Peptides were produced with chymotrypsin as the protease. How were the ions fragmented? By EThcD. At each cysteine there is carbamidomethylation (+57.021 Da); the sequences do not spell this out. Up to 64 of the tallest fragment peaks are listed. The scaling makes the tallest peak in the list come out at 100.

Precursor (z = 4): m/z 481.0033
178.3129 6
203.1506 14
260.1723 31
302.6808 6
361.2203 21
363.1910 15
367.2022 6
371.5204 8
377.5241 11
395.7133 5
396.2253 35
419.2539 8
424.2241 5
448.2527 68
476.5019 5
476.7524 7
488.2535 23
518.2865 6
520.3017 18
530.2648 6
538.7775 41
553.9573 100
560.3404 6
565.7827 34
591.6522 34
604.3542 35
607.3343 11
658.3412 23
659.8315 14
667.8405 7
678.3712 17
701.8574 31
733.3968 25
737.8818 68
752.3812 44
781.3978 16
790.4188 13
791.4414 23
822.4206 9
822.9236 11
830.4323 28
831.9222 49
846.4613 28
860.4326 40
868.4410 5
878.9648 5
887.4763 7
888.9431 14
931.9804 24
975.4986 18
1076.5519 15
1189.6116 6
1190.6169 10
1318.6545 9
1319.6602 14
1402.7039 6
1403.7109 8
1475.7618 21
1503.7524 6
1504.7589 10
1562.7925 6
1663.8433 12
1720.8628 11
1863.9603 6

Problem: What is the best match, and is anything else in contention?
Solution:
* KGGTSREGGQTAPASTRLF (99%)

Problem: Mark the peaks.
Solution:
- y(7), 791.44
- y(7)++, 396.23
- y(13)++, 667.84
- y(17)++, 868.44
- z(3), 419.25
- z(4), 520.30
- z(5), 607.33
- z(6), 678.37
- z(8), 846.46
- z(12), 1189.61
- z(13), 1318.65
- z(13)++, 659.83
- z(14)++, 737.88
- z(15)++, 781.40
- z(16)++, 831.92
- z(17)++, 860.43
- z(18)++, 888.94
- b(11)++, 530.26
- b(12)++, 565.78
- b(12)+++, 377.52
- c(2), 203.15
- c(3), 260.17
- c(4), 361.22
- c(5), 448.25
- c(6), 604.35
- c(6)++, 302.68
- c(7), 733.40
- c(7)++, 367.20
- c(8), 790.42
- c(8)++, 395.71
- c(9)++, 424.22
- c(10), 975.50
- c(10)++, 488.25
- c(11), 1076.55
- c(11)++, 538.78
- c(14)++, 658.34
- c(15), 1402.70
- c(15)++, 701.86
- c(16), 1503.75
- c(16)++, 752.38
- c(17)++, 830.43
- c(17)+++, 553.96
- c(18)+++, 591.65
- z(12)+H, 1190.62
- z(13)+H, 1319.66
- z(14)+H, 1475.76
- z(15)+H, 1562.79
- z(16)+H, 1663.84
- z(17)+H, 1720.86
- parent-H2O++++, 476.50
- parent-NH3++++, 476.75
- c(15) iso1, 1403.71
- c(16) iso1, 1504.76

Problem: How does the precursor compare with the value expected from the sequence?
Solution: Using the theoretical m/z of 481.0026, one obtains an error of +1.4 ppm.

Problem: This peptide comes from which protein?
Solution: Gelsolin (GSN, P06396), residues 548 to 566.

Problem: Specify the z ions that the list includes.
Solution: z3, z4, z5, z6, z8, z12, z13, z14, z15, z16, z17 and z18.